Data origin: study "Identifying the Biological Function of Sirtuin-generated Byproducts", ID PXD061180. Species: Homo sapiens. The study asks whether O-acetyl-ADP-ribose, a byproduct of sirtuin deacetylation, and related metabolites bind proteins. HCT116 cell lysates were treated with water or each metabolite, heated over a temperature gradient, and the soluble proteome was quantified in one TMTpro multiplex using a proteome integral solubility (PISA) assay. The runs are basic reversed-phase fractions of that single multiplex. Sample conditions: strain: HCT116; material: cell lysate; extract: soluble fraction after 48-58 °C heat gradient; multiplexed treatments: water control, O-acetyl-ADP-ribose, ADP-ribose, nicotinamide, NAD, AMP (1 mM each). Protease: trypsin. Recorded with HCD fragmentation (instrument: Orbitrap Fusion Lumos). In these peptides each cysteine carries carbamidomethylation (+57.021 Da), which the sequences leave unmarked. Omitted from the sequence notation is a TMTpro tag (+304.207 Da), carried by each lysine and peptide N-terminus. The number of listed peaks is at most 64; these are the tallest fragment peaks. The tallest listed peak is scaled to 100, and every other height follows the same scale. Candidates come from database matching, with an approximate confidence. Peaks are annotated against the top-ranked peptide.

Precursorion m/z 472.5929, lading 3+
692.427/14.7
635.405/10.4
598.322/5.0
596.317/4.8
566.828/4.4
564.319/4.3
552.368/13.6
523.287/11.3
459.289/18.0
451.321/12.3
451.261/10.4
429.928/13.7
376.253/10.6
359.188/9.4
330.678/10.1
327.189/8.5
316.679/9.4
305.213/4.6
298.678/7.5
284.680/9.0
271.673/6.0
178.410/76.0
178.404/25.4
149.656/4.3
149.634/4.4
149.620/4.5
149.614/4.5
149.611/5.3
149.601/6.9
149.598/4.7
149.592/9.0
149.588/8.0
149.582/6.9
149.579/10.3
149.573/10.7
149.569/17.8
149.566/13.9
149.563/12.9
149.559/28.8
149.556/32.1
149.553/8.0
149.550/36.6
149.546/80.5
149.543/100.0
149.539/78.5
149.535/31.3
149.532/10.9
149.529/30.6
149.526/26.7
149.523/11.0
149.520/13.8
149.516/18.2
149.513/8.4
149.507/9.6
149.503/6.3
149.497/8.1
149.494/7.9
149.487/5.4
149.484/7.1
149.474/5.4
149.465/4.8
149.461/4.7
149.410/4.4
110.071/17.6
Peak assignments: immonium H = 110.071 | cleaved tag = 305.213 | b3 2+ = 330.678 | b4 2+ = 359.188 | b1 = 376.253 | precursor-CH4SO 3+ = 451.261 | y1 = 451.321 | b2-CH4SO = 459.289 | b2 = 523.287 | y2 = 552.368 | y3-CH4SO = 635.405 | y4-CH4SO = 692.427
Matches:
1) AM(+15.99)HGM(+15.99)TK 0.90
Chemical formula: C47[13C]14H104N12[15N]4O17S2
Mass error: +0.8 ppm
Share of listed intensity explained: 14%
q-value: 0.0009
Neutral mass: 1414.757 Da